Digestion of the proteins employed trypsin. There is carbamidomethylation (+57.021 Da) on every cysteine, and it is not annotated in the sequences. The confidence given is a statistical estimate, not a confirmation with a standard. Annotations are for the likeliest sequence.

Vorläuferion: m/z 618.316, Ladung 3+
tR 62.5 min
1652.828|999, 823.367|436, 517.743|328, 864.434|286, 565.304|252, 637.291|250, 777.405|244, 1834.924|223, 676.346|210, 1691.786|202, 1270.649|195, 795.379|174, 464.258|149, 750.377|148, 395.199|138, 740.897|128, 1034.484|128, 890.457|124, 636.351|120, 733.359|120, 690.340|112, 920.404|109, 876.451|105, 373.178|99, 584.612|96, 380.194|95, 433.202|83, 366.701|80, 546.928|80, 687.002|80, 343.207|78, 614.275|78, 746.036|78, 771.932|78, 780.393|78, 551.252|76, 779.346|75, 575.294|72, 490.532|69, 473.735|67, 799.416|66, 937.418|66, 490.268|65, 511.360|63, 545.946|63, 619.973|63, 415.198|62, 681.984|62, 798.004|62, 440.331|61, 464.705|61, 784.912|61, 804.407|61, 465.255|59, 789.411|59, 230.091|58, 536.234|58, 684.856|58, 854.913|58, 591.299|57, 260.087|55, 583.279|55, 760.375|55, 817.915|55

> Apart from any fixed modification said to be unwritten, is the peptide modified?
Modifications to report: none.

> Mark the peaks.
ion	m/z
y16	1652.828
y9	864.434
y5	565.304
b13-H2O	1270.649
y4	464.258
y7	750.377
y8-H2O^2	395.199
y14^2	740.897
b8	890.457
y6	636.351
y7-NH3	733.359
y17^2	876.451
b4	373.178
y10-NH3^2	473.735
b16^2	804.407
y8-H2O	789.411
y16-H2O^2	817.915

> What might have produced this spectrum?
TVGDLFKEVGGNATAFAR (99%)

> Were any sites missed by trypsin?
After K7; 1 in total.

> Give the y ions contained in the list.
y4, y5, y6, y7, y9, y14, y16 and y17.